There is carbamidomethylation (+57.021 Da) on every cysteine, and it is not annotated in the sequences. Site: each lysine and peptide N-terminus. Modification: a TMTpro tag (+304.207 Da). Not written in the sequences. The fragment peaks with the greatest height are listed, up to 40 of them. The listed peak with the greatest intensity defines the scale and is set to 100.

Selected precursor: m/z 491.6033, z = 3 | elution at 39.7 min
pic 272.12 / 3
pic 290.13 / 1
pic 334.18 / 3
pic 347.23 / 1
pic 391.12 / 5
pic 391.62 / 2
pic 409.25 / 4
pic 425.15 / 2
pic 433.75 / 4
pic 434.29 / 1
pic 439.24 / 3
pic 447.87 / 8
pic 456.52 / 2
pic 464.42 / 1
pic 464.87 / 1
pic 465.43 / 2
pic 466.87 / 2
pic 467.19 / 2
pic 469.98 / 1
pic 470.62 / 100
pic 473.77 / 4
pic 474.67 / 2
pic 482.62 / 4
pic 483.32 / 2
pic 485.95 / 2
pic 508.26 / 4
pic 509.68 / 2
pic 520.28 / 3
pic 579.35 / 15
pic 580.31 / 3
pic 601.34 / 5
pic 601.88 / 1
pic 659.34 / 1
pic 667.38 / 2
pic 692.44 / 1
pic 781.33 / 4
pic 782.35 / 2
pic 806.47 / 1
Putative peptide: SGAM(ox)NIAVHPR, near certain, 99%
Mods: oxidation on M4
Molecular formula: C56[13C]7H106N18[15N]2O18S
Mass error: -0.6 ppm
Bonds covered: 7 of 10
Taxon: Streptomyces formicae
Observed mass: 1471.788 Da
Order taken from the database: S1-A3, P10-R11
Fragment annotation:
  272.12 y2
  409.25 y3
  508.26 y4
  579.35 y5
  692.44 y6
  806.47 y7
  520.28 b3
  781.33 b5
  447.87 b6 2+
  483.32 b7 2+
  601.34 b9 2+
  580.31 y5 iso1
  782.35 b5 iso1

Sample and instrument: Origin (species): Streptomyces formicae. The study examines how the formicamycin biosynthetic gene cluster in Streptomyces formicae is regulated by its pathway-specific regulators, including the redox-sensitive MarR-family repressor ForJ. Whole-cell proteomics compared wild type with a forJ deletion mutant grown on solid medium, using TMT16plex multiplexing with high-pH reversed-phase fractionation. Conditions of this sample: material: whole-cell biomass; medium: SFM agar; time: 5 days growth. Peptides were generated by digestion with trypsin. Instrument: Orbitrap Eclipse; fragmentation: CID. Fragments were measured at unit resolution, so match them within 0.5 m/z.